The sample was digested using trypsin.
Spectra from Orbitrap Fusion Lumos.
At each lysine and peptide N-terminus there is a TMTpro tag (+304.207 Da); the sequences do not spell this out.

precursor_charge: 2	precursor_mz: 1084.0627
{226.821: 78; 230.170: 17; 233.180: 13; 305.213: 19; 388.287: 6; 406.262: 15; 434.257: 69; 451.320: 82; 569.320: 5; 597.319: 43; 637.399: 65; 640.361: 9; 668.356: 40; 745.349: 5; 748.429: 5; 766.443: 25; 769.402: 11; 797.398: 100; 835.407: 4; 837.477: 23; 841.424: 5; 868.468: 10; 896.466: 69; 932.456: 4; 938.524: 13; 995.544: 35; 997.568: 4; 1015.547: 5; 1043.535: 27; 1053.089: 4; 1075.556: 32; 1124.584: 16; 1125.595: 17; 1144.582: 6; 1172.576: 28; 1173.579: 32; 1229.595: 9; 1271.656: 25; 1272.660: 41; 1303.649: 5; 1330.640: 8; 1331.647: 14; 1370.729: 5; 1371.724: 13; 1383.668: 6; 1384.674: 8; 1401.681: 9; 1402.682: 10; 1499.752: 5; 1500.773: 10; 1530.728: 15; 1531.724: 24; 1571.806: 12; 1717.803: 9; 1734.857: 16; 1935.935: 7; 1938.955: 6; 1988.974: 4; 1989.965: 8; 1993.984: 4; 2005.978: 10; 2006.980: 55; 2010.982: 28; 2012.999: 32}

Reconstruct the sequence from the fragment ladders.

Charge 2+ and m/z 1084.0627 put the neutral mass of the precursor at 2166.111 Da.

The y series goes from the C-terminus, and its starting value is water plus a proton (19.018):
y1 451.320: +432.302 = K(+304.21)
y2 637.399: +186.079 = W
y3 766.443: +129.044 = E
y4 837.477: +71.034 = A
y5 938.524: +101.047 = T
y6 995.544: +57.020 = G
y7 1124.584: +129.040 = E
y8 1271.656: +147.072 = F
y9 1370.729: +99.073 = V
From the final y ion to the whole peptide (MH+): 796.39 = a gap (residues unknown)

Start at 1.007 (a proton) and follow the b series from the N-terminus:
b1 434.257: +433.250 = E with the terminal +304.21
b2 597.319: +163.062 = Y
b3 668.356: +71.037 = A
b4 797.398: +129.042 = E
b5 896.466: +99.068 = V
b6 1043.535: +147.069 = F
b7 1172.576: +129.041 = E
b8 1229.595: +57.019 = G
b9 1330.640: +101.045 = T
b10 1401.681: +71.041 = A
b11 1530.728: +129.047 = E
MH+ minus water minus the last b ion: 618.38 = perhaps K(+304.21) + W (order unknown)

The sequence assigned to this spectrum is EYAEVFEGTAEWK, and its computed mass is 2166.113 Da.

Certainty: 99%
Identified fragments:
b4: 797.398
y1: 451.320
b1: 434.257
b5: 896.466
y2: 637.399
b2: 597.319
b3: 668.356
y6: 995.544
prec-17(2+): 1075.556
b7+i: 1173.579
b7: 1172.576
b6: 1043.535
y8: 1271.656
y3: 766.443
b11+i: 1531.724
y4: 837.477
whole tag: 305.213
y7+i: 1125.595
y7: 1124.584
b11: 1530.728
a1: 406.262
y5: 938.524
a4: 769.402
b10+i: 1402.682
a5: 868.468
b8: 1229.595
b10: 1401.681
a3: 640.361
b10-18+i: 1384.674
b9: 1330.640
b10-18: 1383.668
a7: 1144.582
y9: 1370.729
a2: 569.320
y3-18: 748.429